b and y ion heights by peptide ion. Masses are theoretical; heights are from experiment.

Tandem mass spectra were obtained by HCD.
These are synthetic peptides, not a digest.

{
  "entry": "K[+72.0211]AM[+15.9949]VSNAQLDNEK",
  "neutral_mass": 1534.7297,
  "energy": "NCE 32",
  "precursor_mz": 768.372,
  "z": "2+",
  "mass": [147.113, 272.160, 276.155, 360.173, 390.198, 395.692, 419.196, 505.225, 516.263, 518.264, 559.278, 605.296, 618.309, 719.339, 746.368, 790.376, 817.405, 918.435, 931.448, 1018.480, 1117.548, 1260.589, 1264.584, 1335.621],
  "abundance": [0.25, 0.91, 0.12, 0.02, 0.39, 0.01, 1.00, 0.50, 0.03, 0.18, 0.01, 0.07, 0.44, 0.04, 0.18, 0.01, 0.32, 0.04, 0.20, 0.85, 0.63, 0.01, 0.31, 0.16],
  "ann": ["y1", "b2", "y2", "b6++", "y3", "b7++", "b3", "y4", "b9++", "b4", "y10++", "b5", "y5", "b6", "y6", "b7", "y7", "b8", "y8", "y9", "y10", "b11", "y11", "y12"]
}

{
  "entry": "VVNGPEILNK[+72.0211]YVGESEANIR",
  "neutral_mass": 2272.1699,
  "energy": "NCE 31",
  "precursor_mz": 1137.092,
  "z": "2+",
  "mass": [175.119, 199.144, 288.203, 313.187, 370.208, 402.246, 467.261, 473.283, 596.304, 602.326, 689.358, 709.388, 818.400, 839.444, 875.422, 903.965, 936.515, 952.492, 974.490, 981.002, 1087.558, 1136.631, 1137.553, 1299.694, 1337.670, 1451.713, 1455.784, 1564.797, 1677.881],
  "abundance": [0.12, 0.03, 0.03, 0.02, 0.04, 0.02, 0.01, 0.02, 0.01, 0.05, 0.06, 0.04, 0.10, 0.02, 0.35, 0.01, 0.05, 0.06, 0.15, 0.15, 0.01, 0.01, 1.00, 0.04, 0.02, 0.23, 0.01, 0.09, 0.01],
  "ann": ["y1", "b2", "y2", "b3", "b4", "y3", "b5", "y4", "b6", "y5", "y6", "b7", "y7", "y14++", "y8", "y15++", "b9", "y16++", "y9", "y17++", "y19++", "b10", "y10", "b11", "y11", "y12", "b13", "y13", "y14"]
}

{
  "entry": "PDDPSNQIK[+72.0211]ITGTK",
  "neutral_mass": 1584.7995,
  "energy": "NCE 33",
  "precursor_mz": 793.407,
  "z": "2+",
  "mass": [147.113, 213.087, 248.160, 305.182, 328.114, 406.230, 519.314, 629.854, 719.430, 754.300, 832.514, 867.384, 960.572, 1074.615, 1161.647, 1258.700, 1373.727, 1488.754],
  "abundance": [0.52, 0.36, 0.18, 0.28, 1.00, 0.59, 0.31, 0.30, 0.56, 0.11, 0.39, 0.14, 0.17, 0.26, 0.31, 0.71, 0.16, 0.21],
  "ann": ["y1", "b2", "y2", "y3", "b3", "y4", "y5", "y11++", "y6", "b7", "y7", "b8", "y8", "y9", "y10", "y11", "y12", "y13"]
}

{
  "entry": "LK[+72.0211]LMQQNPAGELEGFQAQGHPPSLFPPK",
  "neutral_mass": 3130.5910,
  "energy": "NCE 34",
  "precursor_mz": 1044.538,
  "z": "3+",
  "mass": [147.113, 244.166, 301.189, 314.207, 341.218, 427.292, 488.287, 785.456, 804.420, 882.508, 1102.560, 1409.703, 1607.833],
  "abundance": [0.22, 0.28, 0.28, 0.95, 1.00, 0.47, 0.13, 0.12, 0.13, 0.68, 0.31, 0.28, 0.13],
  "ann": ["y1", "y2", "y5++", "b2", "y3", "b3", "y4", "y7", "y15++", "y8", "y21++", "y26++", "y15"]
}

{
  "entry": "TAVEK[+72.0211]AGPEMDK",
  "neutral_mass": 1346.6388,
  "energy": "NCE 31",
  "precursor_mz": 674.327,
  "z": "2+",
  "mass": [147.113, 173.092, 272.160, 401.203, 474.229, 478.240, 522.223, 601.319, 672.356, 826.430, 955.473, 1086.514],
  "abundance": [1.00, 0.22, 0.75, 0.36, 0.23, 0.01, 0.05, 0.07, 0.19, 0.10, 0.92, 0.01],
  "ann": ["y1", "b2", "b3", "b4", "y8++", "b9++", "y4", "b5", "b6", "b8", "b9", "b10"]
}

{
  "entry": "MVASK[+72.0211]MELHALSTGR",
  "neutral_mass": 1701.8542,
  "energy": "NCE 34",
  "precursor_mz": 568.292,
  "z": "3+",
  "mass": [175.119, 231.116, 232.140, 302.153, 333.188, 371.204, 389.185, 420.220, 427.746, 492.267, 533.304, 557.787, 604.341, 657.845, 701.361, 736.880, 741.400, 786.414, 854.484, 983.527, 1114.567, 1314.683, 1401.715],
  "abundance": [0.15, 0.64, 0.08, 0.09, 0.11, 0.25, 0.01, 0.44, 0.11, 0.07, 0.44, 0.29, 0.94, 0.36, 0.53, 0.91, 1.00, 0.13, 0.56, 0.67, 0.68, 0.05, 0.02],
  "ann": ["y1", "b2", "y2", "b3", "y3", "y7++", "b4", "y4", "y8++", "y9++", "y5", "y10++", "y6", "y11++", "y12++", "y13++", "y7", "y14++", "y8", "y9", "y10", "y11", "y12"]
}

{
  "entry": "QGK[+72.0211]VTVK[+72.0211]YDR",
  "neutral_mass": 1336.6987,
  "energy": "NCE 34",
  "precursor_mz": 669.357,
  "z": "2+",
  "mass": [175.119, 186.087, 290.146, 376.701, 386.203, 427.224, 453.209, 485.272, 576.817, 586.320, 605.327, 653.325, 752.394, 853.441, 952.510, 1152.626, 1163.594, 1209.647],
  "abundance": [0.32, 0.04, 0.05, 0.01, 0.20, 0.01, 0.14, 0.02, 0.01, 0.01, 0.01, 0.33, 0.26, 1.00, 0.54, 0.16, 0.01, 0.11],
  "ann": ["y1", "b2", "y2", "y5++", "b3", "y6++", "y3", "b4", "y8++", "b5", "y9++", "y4", "y5", "y6", "y7", "y8", "b9", "y9"]
}

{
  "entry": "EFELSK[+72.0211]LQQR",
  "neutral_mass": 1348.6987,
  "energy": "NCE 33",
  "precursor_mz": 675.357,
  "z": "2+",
  "mass": [175.119, 277.118, 303.178, 406.161, 416.238, 431.236, 472.780, 544.320, 606.277, 744.436, 831.468, 944.552, 1073.595],
  "abundance": [0.18, 0.21, 0.14, 0.14, 0.04, 0.27, 0.02, 0.38, 0.01, 0.32, 1.00, 0.49, 0.35],
  "ann": ["y1", "b2", "y2", "b3", "y6++", "y3", "y7++", "y4", "b5", "y5", "y6", "y7", "y8"]
}

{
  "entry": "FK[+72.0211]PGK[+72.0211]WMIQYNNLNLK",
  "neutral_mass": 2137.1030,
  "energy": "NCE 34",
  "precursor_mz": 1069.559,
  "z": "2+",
  "mass": [147.113, 260.197, 348.192, 374.240, 445.245, 487.324, 601.367, 702.382, 715.410, 878.473, 895.967, 1006.532, 1119.616, 1250.656, 1436.735, 1636.852, 1790.926],
  "abundance": [0.64, 0.44, 0.88, 0.65, 0.09, 0.32, 0.26, 0.12, 0.55, 0.63, 0.35, 0.92, 0.76, 1.00, 0.66, 0.14, 0.72],
  "ann": ["y1", "y2", "b2", "y3", "b3", "y4", "y5", "b5", "y6", "y7", "y14++", "y8", "y9", "y10", "y11", "y12", "y14"]
}

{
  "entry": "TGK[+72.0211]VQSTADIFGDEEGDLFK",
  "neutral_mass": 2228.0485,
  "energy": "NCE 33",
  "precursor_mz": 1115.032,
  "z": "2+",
  "mass": [147.113, 159.076, 294.181, 359.193, 407.265, 458.261, 522.292, 579.314, 586.320, 673.352, 708.356, 837.399, 960.463, 1009.447, 1156.516, 1269.600, 1384.627, 1455.664, 1556.712, 1643.744, 1771.802],
  "abundance": [0.05, 0.04, 0.09, 1.00, 0.04, 0.12, 0.05, 0.14, 0.04, 0.05, 0.13, 0.12, 0.06, 0.29, 0.26, 0.16, 0.18, 0.11, 0.08, 0.14, 0.04],
  "ann": ["y1", "b2", "y2", "b3", "y3", "b4", "y4", "y5", "b5", "b6", "y6", "y7", "b9", "y9", "y10", "y11", "y12", "y13", "y14", "y15", "y16"]
}